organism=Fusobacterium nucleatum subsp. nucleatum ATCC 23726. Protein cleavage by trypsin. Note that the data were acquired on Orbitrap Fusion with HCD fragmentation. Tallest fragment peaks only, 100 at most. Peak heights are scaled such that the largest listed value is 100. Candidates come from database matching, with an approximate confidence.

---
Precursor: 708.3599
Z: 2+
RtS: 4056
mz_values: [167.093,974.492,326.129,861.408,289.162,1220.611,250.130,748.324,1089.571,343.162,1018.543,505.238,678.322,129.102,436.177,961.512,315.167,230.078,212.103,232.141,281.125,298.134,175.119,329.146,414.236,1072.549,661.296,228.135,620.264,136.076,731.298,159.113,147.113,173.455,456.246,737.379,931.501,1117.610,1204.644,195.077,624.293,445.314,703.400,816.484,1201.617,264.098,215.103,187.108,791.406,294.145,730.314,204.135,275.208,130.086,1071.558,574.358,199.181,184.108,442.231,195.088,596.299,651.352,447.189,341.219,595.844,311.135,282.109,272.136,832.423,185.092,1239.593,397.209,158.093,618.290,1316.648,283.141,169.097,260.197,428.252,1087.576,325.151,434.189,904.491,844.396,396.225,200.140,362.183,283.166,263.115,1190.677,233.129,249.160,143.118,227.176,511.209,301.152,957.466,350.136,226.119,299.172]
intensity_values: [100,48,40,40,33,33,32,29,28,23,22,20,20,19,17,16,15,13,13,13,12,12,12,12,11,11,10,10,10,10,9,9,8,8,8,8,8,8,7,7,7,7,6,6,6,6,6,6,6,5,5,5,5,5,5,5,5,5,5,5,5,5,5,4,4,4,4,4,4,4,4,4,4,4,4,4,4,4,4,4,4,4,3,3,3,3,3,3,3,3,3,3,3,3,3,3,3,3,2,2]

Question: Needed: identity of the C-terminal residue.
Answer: It is arginine (R).

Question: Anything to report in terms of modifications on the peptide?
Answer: No, none.

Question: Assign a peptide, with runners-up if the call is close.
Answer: VDGGILIQDTDNR [very high, 99%]

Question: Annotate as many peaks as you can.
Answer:
ion	m/z
y1-NH3	158.093
y1	175.119
a2	187.108
b2	215.103
internal GGI	228.135
internal DGG	230.078
y2-NH3	272.136
y2	289.162
a4	301.152
b4-H2O	311.135
b4	329.146
internal GGIL	341.219
internal DGGI	343.162
a5	414.236
b5	442.231
y4	505.238
y5	620.264
y6-H2O	730.314
y6-NH3	731.298
y6	748.324
y7	861.408
y8-NH3	957.466
y8	974.492
y9	1087.576
y11	1201.617
y12	1316.648
Another precursor seems to contribute: NPSVSDIEEGLKK [z=2] - y1 147.113, b2 212.103, y2 275.208, y4 445.314, y5 574.358, y6 703.400, y7 816.484, y9 1018.543, y10 1117.610, y11 1204.644